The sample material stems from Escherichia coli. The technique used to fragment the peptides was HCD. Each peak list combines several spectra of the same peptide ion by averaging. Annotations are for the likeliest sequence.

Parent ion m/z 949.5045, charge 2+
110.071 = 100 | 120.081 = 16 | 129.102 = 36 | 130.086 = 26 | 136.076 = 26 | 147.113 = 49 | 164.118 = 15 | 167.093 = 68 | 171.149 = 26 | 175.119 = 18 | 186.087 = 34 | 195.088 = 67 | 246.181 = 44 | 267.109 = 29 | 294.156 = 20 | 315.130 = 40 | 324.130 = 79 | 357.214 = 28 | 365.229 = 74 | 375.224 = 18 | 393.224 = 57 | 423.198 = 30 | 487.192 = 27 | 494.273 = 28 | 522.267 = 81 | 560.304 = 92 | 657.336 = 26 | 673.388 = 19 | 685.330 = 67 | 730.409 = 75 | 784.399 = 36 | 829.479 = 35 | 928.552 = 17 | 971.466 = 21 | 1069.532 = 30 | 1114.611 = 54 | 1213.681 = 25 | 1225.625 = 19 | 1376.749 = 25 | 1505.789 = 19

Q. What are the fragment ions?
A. y1 +K at 147.113, y2 +V at 246.181, y3 +E at 375.224, y5 +GQ at 560.304, y6 +I at 673.388, y7 +G at 730.409, y8 +V at 829.479, y9 +V at 928.552, y11 +GE at 1114.611, y12 +V at 1213.681, y13 +Y at 1376.749, y14 +E at 1505.789, b4 at 393.224, b5 +E at 522.267, b6 +Y at 685.330, b7 +V at 784.399, b10 +GEV at 1069.532, b12 +VG at 1225.625, y1-H2O at 129.102, y1-NH3 at 130.086, y3-H2O at 357.214, a2 at 171.149, a4 at 365.229, a5 at 494.273, a6 at 657.336, internal GH-CO at 167.093, internal GQ at 186.087, internal GH at 195.088, internal HE at 267.109, internal VGH at 294.156, internal GQE at 315.130, internal GHE at 324.130, internal VGHE at 423.198, internal GHEY at 487.192, immonium H at 110.071, immonium Y at 136.076

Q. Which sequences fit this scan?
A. VVGHEYVGEVVGIGQEVK
Reliability: 99%

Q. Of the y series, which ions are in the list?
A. y1, y2, y3, y5, y6, y7, y8, y9, y11, y12, y13 and y14.